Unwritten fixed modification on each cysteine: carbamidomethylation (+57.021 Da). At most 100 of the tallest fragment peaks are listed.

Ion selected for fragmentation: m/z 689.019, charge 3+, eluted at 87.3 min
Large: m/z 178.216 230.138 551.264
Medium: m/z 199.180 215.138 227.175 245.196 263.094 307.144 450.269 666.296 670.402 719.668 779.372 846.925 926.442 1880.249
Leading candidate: ELLADQNLK[GG]FIDPFCK
Probability: 90%
PTMs: a diglycine remnant of ubiquitin on K9 | Formula: C93H145N23O28S | Theoretical neutral mass: 2064.0350 Da | Cleavages seen: 5 of 15 | Species: Homo sapiens | Precursor neutral mass: 2064.035 Da | Order taken from the database: E1-K9, P13-F14, C15-K16
Annotated peaks: a2 at 215.138, y2 at 307.144, y4 at 551.264, y5 at 666.296, y6 at 779.372, y7 at 926.442

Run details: Sample source (organism): Homo sapiens. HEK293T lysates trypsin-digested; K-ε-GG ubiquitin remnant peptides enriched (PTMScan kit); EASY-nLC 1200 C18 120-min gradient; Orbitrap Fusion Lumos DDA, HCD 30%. Recorded for this sample: strain: HEK293T; material: cells; genotype: mysterin ATPase mutant (K2426A/K2775A) overexpression; extract: K-ε-GG ubiquitin remnant peptide enrichment. The digest was prepared with trypsin. Precursors were fragmented using HCD; instrument: Orbitrap Fusion Lumos.